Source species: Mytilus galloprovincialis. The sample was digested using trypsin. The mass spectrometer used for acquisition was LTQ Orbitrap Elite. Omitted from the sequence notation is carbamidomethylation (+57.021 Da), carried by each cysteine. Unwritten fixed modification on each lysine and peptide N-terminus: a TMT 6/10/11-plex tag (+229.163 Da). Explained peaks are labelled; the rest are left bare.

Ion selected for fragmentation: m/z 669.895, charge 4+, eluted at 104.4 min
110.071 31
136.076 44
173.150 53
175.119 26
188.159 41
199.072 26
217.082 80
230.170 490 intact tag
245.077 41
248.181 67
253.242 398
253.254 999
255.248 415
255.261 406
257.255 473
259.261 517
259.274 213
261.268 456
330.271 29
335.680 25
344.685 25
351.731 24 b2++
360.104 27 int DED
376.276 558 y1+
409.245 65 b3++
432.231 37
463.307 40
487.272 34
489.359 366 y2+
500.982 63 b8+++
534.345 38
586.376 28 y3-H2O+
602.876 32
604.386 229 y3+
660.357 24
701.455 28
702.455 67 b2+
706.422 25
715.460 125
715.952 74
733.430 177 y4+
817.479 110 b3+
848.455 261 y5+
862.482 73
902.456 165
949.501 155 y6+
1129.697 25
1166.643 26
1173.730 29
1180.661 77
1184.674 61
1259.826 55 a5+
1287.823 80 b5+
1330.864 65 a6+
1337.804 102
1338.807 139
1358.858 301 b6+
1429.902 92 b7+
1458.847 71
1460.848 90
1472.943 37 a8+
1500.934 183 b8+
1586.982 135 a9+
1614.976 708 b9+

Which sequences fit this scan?
KDDKLAAANLTDEDIK [99%]

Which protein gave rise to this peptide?
DNA replication licensing factor MCM2 (MGAL_10B053818, A0A8B6EC17), residues 435 to 450.

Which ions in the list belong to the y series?
y1, y2, y3, y4, y5 and y6.